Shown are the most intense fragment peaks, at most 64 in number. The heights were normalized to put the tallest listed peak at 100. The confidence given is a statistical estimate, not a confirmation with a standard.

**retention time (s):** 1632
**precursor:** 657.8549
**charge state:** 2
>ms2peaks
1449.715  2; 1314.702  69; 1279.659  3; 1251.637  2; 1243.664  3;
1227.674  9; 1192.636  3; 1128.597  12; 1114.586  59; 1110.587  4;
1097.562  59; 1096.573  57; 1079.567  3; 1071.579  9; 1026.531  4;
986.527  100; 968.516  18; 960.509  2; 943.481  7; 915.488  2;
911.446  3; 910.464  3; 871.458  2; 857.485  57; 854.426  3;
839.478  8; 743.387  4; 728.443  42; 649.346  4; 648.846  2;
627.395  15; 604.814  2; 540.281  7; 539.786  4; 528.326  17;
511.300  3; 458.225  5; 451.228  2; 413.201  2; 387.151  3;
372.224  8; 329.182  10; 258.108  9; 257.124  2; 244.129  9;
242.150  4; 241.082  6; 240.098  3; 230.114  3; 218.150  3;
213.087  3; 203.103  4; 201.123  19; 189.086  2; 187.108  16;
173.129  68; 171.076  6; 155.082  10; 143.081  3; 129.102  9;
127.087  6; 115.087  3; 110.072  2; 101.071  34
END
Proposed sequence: SLQEETVRKGPA
Posterior probability: 99%
Alternatives: -
Monoisotopic mass: 1313.6939 Da; Precursor mass error: +1.0 ppm; Share of listed intensity explained: 89%; Protein match: Collagen alpha-2(I) chain (COL1A2, P08123); Neutral mass: 1313.695 Da; Order not shown by the fragments: P11-A12
Peaks accounted for:
187.108 y2
244.129 y3
372.224 y4
528.326 y5
627.395 y6
728.443 y7
857.485 y8
986.527 y9
1114.586 y10
1227.674 y11
201.123 b2
329.182 b3
458.225 b4
943.481 b8
1071.579 b9
1128.597 b10
511.300 y5-NH3
839.478 y8-H2O
968.516 y9-H2O
1096.573 y10-H2O
1097.562 y10-NH3
1110.587 b10-H2O
604.814 b11-NH3++
173.129 a2
915.488 a8
648.846 p-H2O++
649.346 p-NH3++
1314.702 p
127.087 internal-GP-CO
155.082 internal-GP
230.114 internal-QE-CO
240.098 internal-QE-H2O
242.150 internal-LQ
258.108 internal-QE
387.151 internal-QEE
101.071 immonium Q

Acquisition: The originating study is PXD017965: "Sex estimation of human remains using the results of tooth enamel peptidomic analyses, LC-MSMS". This sample is of Homo sapiens origin. The study tests whether LC-MS/MS peptidomics of tooth enamel can estimate the sex of human remains by detecting X- and Y-chromosome amelogenin peptides. Teeth from 23 individuals of different archaeological age, preservation state and tooth generation (deciduous and permanent) were acid-etched and analysed. Two teeth were etched three times in succession; the others were etched once. Experimental condition: material: tooth enamel (archaeological remains). The samples were not digested with a protease. The spectra were recorded on Q Exactive.